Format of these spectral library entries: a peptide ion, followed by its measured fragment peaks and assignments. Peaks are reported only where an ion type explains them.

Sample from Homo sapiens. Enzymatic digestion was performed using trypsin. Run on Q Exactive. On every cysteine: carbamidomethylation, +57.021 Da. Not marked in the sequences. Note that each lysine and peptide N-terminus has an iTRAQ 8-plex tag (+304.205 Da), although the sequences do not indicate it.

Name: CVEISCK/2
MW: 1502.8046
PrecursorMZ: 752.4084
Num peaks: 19
133.0429 78 immonium C(cam)
305.2084 356 cleaved tag
437.2462 224 a1
451.3151 366 y1
465.2404 793 b1
536.3143 192 a2
564.3098 387 b2
611.3448 169 y2
665.3588 178 a3
693.3503 999 b3
698.3774 369 y3
778.4428 89 a4
806.4324 282 b4
811.4633 147 y4
875.4493 126 b5-18
893.4658 114 b5
922.4940 71 y5-18
940.5061 124 y5
1039.5709 97 y6
Reliability: 99%